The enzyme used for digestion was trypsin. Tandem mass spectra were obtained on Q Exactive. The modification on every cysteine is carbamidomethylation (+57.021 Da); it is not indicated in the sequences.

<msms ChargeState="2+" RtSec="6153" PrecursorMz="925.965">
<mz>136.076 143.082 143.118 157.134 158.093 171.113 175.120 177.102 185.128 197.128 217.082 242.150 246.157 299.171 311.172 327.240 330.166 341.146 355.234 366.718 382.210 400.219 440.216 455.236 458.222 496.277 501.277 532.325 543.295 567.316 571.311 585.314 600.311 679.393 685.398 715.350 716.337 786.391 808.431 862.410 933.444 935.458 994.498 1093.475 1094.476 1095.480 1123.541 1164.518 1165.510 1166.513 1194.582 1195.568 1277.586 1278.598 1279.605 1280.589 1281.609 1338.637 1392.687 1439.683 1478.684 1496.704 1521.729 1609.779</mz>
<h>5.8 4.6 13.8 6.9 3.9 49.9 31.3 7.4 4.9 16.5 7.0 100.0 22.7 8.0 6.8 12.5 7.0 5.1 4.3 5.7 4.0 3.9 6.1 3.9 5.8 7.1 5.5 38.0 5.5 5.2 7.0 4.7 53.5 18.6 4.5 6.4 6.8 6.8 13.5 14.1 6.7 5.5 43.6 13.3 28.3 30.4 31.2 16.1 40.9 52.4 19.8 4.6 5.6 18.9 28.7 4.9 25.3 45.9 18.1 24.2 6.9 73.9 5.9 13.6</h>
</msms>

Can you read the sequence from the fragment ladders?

The precursor has m/z 925.965 and charge 2+, which gives a neutral mass of 1849.915 Da.

y ions read from the C-terminal end; the starting point is water plus a proton (19.018):
y1 175.120: +156.102 = R
y(n) 532.325: +357.205 = a gap (residues unknown)
y(n) 679.393: +147.068 = F
y(n) 808.431: +129.038 = E
y(n) 994.498: +186.067 = tentatively W, or A + D, or E + G, order unknown
y(n) 1123.541: +129.043 = E
y(n) 1194.582: +71.041 = A
y(n) 1281.609: +87.027 = S
y(n) 1338.637: +57.028 = G
y(n) 1439.683: +101.046 = T
y(n) 1496.704: +57.021 = G
y(n) 1609.779: +113.075 = L/I
Subtracting the last y ion from MH+: 241.14 = tentatively L/I + Q, order unknown

In the b series, reading runs from the N-terminus and begins at a proton (1.007):
b2 171.113: +170.106 = tentatively A + V, or G + L/I, order unknown
b3 242.150: +71.037 = A
b4 355.234: +113.084 = L/I

From these steps alone: (170.106 Da)ALGTGSAE(186.067 Da)EF(357.205 Da)R. Each L may be isoleucine.

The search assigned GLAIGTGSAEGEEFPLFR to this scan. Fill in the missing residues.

GL weighs 170.106, for the gap of 170.106.
GE weighs 186.064, for the gap of 186.067.
PLF weighs 357.205, for the gap of 357.205.
Its calculated mass is 1849.921 Da, and the precursor gives 1849.915.

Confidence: firm, 99%
Marked peaks:
ion	m/z
a2	143.118
int LA-CO	157.134
y1-NH3	158.093
b2	171.113
y1	175.120
int LA	185.128
b3	242.150
a4	327.240
b4	355.234
y4	532.325
y5	679.393
y6	808.431
y8	994.498
y9	1123.541
y10	1194.582
y11	1281.609
y12	1338.637
y13	1439.683
y14-H2O	1478.684
y14	1496.704
y15	1609.779
Another precursor seems to contribute: AAVSELLACAFDGPAEAR, charge 2, m/z 924.45; its peaks: b2 143.082, y2 246.157, b5 458.222, b6 571.311, y6 600.311, y8 862.410, y9 933.444, y10 1093.475, y11 1164.518